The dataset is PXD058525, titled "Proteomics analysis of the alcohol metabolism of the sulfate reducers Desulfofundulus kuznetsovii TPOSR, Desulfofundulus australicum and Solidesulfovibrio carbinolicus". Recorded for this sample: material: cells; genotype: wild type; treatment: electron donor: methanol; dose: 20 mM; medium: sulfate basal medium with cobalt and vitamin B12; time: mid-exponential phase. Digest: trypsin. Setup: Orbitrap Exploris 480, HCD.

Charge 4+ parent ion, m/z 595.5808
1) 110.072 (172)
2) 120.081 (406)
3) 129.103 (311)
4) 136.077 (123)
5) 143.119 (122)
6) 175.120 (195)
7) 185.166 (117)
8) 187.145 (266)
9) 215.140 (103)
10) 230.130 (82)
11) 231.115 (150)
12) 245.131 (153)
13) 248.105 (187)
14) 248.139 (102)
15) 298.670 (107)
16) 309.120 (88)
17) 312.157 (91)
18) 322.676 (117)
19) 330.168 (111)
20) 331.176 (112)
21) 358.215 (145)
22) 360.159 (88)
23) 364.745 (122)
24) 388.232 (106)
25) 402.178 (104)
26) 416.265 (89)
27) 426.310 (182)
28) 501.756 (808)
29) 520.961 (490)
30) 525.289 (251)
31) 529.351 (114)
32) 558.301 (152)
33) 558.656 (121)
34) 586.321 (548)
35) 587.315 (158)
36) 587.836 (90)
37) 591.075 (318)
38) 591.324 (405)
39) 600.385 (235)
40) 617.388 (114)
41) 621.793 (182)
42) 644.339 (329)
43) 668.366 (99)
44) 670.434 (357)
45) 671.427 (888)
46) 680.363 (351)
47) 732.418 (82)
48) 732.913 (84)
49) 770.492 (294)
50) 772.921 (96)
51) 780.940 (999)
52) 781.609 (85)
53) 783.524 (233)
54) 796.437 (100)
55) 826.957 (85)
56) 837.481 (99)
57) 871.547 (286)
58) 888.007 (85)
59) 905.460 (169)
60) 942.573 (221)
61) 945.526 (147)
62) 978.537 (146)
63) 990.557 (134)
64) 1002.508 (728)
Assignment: QFTLDTIPPRVDVTSLAHNVR
How sure: 99%
Modifications: none
Theoretical neutral mass: 2378.2706 Da
Matched intensity: 32%
Cleavages seen: 10 of 20
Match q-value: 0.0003
From protein: M23 family peptidase (C3Y92_12880, A0A4V0YR00)
Protein positions: 127-147
Annotation: 175.12 [y1], 388.23 [y3], 525.29 [y4], 298.67 [y5++], 796.44 [y7], 732.42 [y13++], 780.94 [y14++], 520.96 [y14+++], 837.48 [y15++], 558.66 [y15+++], 888.01 [y16++], 945.53 [y17++], 360.16 [b3-NH3], 248.14 [a2], 591.08 [p-H2O++++], 591.32 [p-NH3++++], 312.16 [int TLD-H2O], 330.17 [int TLD], 110.07 [imm. H], 120.08 [imm. F]
Likely also present: KALIPFLPGGFPDKER (3+), giving 426.31 [b4], 644.34 [y5], 670.43 [b6], 1002.51 [y9]